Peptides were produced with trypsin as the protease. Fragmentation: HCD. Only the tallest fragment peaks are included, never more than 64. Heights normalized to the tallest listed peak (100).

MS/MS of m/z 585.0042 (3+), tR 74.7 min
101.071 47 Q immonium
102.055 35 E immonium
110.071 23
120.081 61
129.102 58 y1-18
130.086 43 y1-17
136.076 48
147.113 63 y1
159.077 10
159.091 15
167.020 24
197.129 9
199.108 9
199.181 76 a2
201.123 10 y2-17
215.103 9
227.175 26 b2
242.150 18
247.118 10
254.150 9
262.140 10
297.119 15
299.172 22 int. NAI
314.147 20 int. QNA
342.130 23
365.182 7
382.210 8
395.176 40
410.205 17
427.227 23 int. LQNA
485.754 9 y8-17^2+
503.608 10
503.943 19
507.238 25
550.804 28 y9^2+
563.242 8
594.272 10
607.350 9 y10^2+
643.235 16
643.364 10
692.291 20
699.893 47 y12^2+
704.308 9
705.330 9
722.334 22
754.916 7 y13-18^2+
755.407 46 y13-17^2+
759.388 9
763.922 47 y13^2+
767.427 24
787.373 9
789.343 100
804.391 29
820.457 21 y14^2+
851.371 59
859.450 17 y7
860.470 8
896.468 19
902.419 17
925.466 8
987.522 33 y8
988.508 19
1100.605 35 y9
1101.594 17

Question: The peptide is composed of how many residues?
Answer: It has 15 residues.

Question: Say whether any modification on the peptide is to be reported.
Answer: No, none to report.

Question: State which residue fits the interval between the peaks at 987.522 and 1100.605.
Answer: The difference is 113.083, which corresponds to leucine or isoleucine (L/I), residue mass 113.084.

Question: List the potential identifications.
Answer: ILQNAIIQQDERLAK [firm]

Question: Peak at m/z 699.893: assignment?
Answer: The peak at m/z 699.893 is y12^2+: the last 12 residues (NAIIQQDERLAK), charge 2+.

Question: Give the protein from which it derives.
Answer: A-kinase anchor protein 7 isoform gamma (AKAP7, Q9P0M2), residues 104 to 118.